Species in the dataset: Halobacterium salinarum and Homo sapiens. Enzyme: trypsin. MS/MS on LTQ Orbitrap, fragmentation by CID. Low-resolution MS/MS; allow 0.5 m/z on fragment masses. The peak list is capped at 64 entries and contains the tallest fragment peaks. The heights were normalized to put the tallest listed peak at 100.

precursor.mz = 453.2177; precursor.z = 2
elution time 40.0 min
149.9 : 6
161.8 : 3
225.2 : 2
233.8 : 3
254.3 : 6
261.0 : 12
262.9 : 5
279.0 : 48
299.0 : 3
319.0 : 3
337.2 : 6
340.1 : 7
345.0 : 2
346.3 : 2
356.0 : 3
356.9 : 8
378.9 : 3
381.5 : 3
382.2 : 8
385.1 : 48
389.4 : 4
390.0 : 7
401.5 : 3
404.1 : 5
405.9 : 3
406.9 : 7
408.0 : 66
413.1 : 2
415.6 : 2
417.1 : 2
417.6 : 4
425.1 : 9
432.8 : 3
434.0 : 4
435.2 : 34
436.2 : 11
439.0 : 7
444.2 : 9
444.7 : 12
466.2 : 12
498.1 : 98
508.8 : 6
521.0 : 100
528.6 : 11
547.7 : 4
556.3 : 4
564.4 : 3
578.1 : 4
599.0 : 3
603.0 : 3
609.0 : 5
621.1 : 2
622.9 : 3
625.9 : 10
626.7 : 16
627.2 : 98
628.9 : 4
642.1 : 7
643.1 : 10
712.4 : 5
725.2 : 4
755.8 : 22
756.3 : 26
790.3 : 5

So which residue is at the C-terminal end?
Methionine, symbol M.

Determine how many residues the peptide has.
8 residues long.

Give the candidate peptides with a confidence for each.
GIDVLEEM
Chance of being right: 0.95

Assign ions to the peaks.
149.9 [y1]; 261.0 [y2-18]; 279.0 [y2]; 385.1 [b4]; 408.0 [y3]; 444.2 [prec-18(2+)]; 498.1 [b5]; 521.0 [y4]; 627.2 [b6]; 756.3 [b7]

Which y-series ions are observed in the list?
y1, y2, y3 and y4.